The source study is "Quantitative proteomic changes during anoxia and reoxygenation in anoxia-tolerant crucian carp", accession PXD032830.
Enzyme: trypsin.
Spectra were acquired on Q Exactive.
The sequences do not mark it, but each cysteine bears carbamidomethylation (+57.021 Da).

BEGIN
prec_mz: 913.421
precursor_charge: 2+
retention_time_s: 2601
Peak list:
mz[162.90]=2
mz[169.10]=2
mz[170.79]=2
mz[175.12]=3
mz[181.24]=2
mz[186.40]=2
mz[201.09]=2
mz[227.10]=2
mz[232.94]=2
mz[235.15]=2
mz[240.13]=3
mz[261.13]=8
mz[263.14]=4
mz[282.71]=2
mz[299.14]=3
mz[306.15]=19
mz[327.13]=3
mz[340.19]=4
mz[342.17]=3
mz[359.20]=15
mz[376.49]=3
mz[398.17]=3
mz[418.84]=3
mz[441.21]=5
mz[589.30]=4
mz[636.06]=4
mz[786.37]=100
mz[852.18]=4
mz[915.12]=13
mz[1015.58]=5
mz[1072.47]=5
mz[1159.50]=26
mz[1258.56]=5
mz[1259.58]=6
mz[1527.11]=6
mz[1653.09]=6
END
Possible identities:
1. AAYYVVSGNDPGSGEPSR: 90%
Elemental formula: C78H116N22O29 | Theoretical neutral mass: 1824.8279 Da | Backbone bonds with an ion: 7 of 17 | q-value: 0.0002
Annotated peaks: 175.12 = y1 | 227.10 = EP internal | 235.15 = YV-CO internal | 263.14 = YV internal | 299.14 = YY-CO internal | 306.15 = b3 | 327.13 = YY internal | 342.17 = y3-NH3 | 359.20 = y3 | 398.17 = AYY internal | 786.37 = y8 | 1072.47 = y11 | 1159.50 = y12 | 1258.56 = y13